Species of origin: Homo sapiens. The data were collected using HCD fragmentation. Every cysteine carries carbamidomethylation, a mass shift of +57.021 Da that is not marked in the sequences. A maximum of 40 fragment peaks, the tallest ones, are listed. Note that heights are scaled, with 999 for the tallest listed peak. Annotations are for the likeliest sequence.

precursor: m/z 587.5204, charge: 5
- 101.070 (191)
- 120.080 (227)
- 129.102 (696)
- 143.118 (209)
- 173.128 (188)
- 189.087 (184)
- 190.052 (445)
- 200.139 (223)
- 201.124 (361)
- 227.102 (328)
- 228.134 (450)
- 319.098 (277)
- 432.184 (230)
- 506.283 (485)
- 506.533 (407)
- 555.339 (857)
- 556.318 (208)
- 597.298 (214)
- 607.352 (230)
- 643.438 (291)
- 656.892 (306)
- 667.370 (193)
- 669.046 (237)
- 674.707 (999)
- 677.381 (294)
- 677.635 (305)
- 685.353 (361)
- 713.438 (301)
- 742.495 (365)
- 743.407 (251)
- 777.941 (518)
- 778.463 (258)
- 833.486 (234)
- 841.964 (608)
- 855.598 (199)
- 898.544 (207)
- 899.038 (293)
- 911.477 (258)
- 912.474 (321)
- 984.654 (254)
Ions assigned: 101.070: Imm-Q, 129.102: y1-H2O, 200.139: a3, 228.134: b3, 607.352: y10 2+, 674.707: y17 3+, 743.407: y6, 777.941: y13 2+, 841.964: y14 2+, 912.474: b10
Top hit: GGLSEAKPATPEIQEIVDKVKPQLEEK
Estimated probability: 0.60
Runners-up: another sequence or form (confidence 0.40)
Observed mass: 2932.566 Da